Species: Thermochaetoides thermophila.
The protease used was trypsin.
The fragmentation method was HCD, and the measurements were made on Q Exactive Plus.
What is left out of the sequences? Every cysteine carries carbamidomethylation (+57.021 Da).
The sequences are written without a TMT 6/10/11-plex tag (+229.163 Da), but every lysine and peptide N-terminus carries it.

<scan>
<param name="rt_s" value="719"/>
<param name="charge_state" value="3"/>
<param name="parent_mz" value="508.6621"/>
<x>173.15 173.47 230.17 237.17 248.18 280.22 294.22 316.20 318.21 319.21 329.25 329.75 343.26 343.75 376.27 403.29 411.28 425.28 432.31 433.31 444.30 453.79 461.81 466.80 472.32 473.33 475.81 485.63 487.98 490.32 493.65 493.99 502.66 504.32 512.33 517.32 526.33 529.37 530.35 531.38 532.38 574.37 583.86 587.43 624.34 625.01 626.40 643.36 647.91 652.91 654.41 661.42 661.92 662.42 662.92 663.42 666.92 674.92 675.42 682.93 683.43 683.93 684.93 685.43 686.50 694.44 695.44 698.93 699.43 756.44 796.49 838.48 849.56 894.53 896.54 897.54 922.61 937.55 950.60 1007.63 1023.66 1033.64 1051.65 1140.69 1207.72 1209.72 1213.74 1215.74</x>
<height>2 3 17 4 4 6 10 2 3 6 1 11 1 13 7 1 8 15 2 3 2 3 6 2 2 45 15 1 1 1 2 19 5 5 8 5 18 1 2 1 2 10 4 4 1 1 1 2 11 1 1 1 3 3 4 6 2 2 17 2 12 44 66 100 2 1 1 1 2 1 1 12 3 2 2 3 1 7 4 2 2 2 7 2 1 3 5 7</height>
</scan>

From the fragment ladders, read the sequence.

Precursor m/z 508.6621, charge 3+, neutral mass 1522.964 Da.

Beginning at water plus a proton (19.018), read the y ions from the C-terminus:
y1 376.27: +357.25 = K(+229.16)
y2 473.33: +97.06 = P
y3 574.37: +101.04 = T
y4 675.42: +101.05 = T
y5 838.48: +163.06 = Y
y6 937.55: +99.07 = V
From: last y ion; to: whole peptide (MH+); difference: 586.42 = K(+229.16) with the terminal +229.16

b series, read from the N-terminus, beginning at a proton (1.007):
b1 587.43: +586.42 = K(+229.16) with the terminal +229.16
b2 686.50: +99.07 = V
b3 849.56: +163.06 = Y
b4 950.60: +101.04 = T
b5 1051.65: +101.05 = T
From the final b ion to the whole peptide (MH+ minus water): 454.31 = possibly K(+229.16) + P (order not shown)

The matched peptide reads KVYTTPK and has a calculated mass of 1522.969 Da.

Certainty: 99%
Interpreted peaks:
* 473.33 = y2
* 526.33 = b5++
* 230.17 = intact tag
* 675.42 = y4
* 475.81 = b4++
* 425.28 = b3++
* 343.75 = b2++
* 838.48 = y5
* 574.37 = y3
* 294.22 = b1++
* 937.55 = y6
* 1051.65 = b5
* 376.27 = y1
* 502.66 = precursor-H2O+++
* 517.32 = b5-H2O++
* 237.17 = y2++
* 950.60 = b4
* 587.43 = b1
* 849.56 = b3
* 686.50 = b2
* 1023.66 = a5
* 1033.64 = b5-H2O
* 466.80 = b4-H2O++
* 922.61 = a4